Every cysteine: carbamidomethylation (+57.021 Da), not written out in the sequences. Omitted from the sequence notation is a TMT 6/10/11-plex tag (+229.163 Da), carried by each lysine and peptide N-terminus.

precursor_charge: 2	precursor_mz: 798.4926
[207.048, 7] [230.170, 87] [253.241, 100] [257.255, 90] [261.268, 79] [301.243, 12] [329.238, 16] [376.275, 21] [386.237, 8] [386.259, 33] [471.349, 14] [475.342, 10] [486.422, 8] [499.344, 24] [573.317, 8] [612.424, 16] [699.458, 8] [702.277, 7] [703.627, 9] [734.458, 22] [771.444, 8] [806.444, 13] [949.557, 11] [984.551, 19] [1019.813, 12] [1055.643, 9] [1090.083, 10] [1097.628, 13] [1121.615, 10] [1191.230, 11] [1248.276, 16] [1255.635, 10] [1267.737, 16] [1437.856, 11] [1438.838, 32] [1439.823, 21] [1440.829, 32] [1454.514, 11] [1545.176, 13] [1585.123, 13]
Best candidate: VGILSYSTAVK, 99%
PTMs: only the fixed ones
Formula: C68[13C]8H128N14[15N]2O20
Bond coverage: 9 of 10
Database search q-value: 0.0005
Source protein: Collagen, type VI, alpha (MGAL_10B022863, A0A8B6H779)
Residues: 2539-2549
Residues whose order the peaks leave open: T8-A9
Fragment annotation:
230.170 → cleaved tag
301.243 → a1
329.238 → b1
376.275 → y1
386.259 → b2
471.349 → a3
475.342 → y2
499.344 → b3
612.424 → b4
699.458 → b5
734.458 → y5
949.557 → b7
984.551 → y7
1097.628 → y8
1267.737 → y10

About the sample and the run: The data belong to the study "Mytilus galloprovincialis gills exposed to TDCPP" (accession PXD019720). The sample was taken from Mytilus galloprovincialis. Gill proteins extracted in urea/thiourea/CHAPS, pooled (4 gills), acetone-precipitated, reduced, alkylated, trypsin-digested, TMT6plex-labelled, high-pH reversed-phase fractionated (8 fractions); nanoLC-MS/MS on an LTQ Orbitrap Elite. Sample conditions: run type: fraction series; material: gills; mixed conditions: control, solvent control (acetone) and TDCPP 10 µg/L at 7 and 28 days; extract: high pH reversed-phase peptide fraction; fraction: fraction 8. Proteins were cut into peptides with trypsin. The instrument was LTQ Orbitrap Elite.